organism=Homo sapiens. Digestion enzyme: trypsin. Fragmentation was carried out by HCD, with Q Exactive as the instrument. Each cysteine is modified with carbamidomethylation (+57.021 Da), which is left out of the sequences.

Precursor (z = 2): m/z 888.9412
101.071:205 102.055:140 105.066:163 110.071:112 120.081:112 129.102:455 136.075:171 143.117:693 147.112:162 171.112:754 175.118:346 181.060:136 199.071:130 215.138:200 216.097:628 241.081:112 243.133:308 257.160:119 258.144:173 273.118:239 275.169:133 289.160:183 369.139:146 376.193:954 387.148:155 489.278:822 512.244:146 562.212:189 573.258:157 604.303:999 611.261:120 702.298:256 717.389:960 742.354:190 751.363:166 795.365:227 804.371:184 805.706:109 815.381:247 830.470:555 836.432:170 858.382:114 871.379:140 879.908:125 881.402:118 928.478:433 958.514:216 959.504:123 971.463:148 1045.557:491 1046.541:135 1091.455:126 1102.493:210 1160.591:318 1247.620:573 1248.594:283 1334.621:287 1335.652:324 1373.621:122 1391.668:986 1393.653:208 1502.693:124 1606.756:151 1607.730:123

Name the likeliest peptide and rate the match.
AVSQGSSDSQILDLSNR
Match confidence: 0.99

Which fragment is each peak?
- 175.118: y1
- 289.160: y2
- 376.193: y3
- 489.278: y4
- 604.303: y5
- 717.389: y6
- 830.470: y7
- 958.514: y8
- 1045.557: y9
- 1160.591: y10
- 1247.620: y11
- 1391.668: y13
- 1606.756: y15
- 171.112: b2
- 258.144: b3
- 1502.693: y14-NH3
- 751.363: y14-H2O++
- 795.365: y15-NH3++
- 512.244: b6-H2O
- 143.117: a2
- 216.097: SQ internal
- 273.118: SQG internal
- 101.071: imm Q